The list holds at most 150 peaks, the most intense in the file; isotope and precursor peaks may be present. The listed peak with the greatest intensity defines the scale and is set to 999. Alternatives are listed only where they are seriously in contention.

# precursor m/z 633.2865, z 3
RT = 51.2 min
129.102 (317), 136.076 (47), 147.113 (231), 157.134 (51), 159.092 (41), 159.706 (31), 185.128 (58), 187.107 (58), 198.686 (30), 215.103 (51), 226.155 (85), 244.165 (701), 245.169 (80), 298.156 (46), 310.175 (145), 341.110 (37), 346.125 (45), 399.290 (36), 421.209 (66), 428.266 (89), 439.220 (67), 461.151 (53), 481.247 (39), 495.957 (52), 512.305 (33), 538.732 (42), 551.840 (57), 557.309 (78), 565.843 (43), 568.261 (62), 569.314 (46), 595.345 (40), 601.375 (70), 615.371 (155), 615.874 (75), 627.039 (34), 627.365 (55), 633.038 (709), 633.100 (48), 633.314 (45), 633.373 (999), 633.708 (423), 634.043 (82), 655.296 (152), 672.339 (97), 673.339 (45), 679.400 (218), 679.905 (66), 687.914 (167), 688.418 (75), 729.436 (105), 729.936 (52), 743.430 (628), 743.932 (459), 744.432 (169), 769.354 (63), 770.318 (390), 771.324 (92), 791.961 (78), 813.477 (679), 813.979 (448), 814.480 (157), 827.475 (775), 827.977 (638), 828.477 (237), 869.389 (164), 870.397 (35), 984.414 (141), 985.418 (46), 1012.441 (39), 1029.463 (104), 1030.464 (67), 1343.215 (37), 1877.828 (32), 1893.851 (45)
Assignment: KWLEDNQDVDSEEYK (prob. 99%)
Chemical formula: C82H120N20O32
Theoretical neutral mass: 1896.8378 Da
Intensity explained: 23%
Neutral mass: 1896.838 Da
Peptide ends: one end was not made by the enzyme
Order taken from the database: K1-L3, N6-Q7
Fragment annotation:
| m/z | ion |
|---|---|
| 770.32 | y6 |
| 129.10 | y1-H2O |
| 147.11 | y1 |
| 869.39 | y7 |
| 655.30 | y5 |
| 310.18 | y2 |
| 984.41 | y8 |
| 1029.46 | b8 |
| 672.34 | b5 |
| 771.32 | y6 isotope |
| 428.27 | b3 |
| 557.31 | b4 |
| 439.22 | y3 |
| 1030.46 | b8 isotope |
| 421.21 | y3-H2O |
| 769.35 | b6-NH3 |
| 568.26 | y4 |
| 461.15 | internal DSEE |
| 136.08 | imm Y |
| 298.16 | b2-NH3 |
| 985.42 | y8 isotope |
| 346.13 | internal SEE |
| 673.34 | b5 isotope |
| 159.09 | imm W |
| 1012.44 | b8-NH3 |
| 870.40 | y7 isotope |

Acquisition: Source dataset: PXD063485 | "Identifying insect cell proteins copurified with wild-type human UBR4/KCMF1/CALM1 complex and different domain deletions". Source organism: Trichoplusia ni. Sample conditions: strain: High Five cells; material: purified recombinant human UBR4/KCMF1/CALM1 complex with copurified insect proteins; extract: HisTrap affinity and size-exclusion purification. Digested with trypsin. Precursors were fragmented using HCD; instrument: Orbitrap Exploris 480.